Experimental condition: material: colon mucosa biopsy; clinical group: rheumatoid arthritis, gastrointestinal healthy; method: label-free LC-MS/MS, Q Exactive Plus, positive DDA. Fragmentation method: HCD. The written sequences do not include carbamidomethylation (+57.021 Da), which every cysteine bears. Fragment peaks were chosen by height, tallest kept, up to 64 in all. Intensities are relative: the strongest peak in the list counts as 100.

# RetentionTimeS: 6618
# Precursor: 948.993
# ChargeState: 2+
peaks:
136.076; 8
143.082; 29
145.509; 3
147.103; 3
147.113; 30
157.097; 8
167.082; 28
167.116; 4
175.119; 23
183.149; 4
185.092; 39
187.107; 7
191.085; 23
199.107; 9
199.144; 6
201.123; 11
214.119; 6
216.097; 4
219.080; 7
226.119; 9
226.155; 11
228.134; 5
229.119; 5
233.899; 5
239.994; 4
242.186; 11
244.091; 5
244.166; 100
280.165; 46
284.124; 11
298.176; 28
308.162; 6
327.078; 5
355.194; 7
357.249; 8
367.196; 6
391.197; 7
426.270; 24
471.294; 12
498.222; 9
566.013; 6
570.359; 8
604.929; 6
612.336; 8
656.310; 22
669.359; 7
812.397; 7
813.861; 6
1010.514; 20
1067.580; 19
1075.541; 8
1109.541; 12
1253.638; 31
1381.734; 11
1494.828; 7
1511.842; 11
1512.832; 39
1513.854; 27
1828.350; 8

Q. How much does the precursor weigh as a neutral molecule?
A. 1895.971 Da; that is (m/z − 1.00728) times 2.

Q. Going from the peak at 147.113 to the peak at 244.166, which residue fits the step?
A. The gap equals 97.053 and corresponds to proline (P), which has a residue mass of 97.053.

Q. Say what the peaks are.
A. 147.113 y1 +K | 244.166 y2 +P | 357.249 y3 +L | 471.294 y4 +N | 570.359 y5 +V | 1067.580 y10 | 1253.638 y12 +GE | 1381.734 y13 +K | 1494.828 y14 +L | 219.080 b2 +SM | 226.155 y2-18 | 812.397 b8-18 | 191.085 a2 | 244.091 int(GEG) | 280.165 int(PSL-18) | 284.124 int(EGP) | 298.176 int(PSL) | 426.270 int(PSLK) | 612.336 int(PSLKGE)

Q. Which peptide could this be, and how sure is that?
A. SMPSLKGEGPEVDVNLPK (firm, 99%)

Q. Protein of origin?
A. Neuroblast differentiation-associated protein AHNAK (AHNAK, Q09666), residues 1135 to 1152.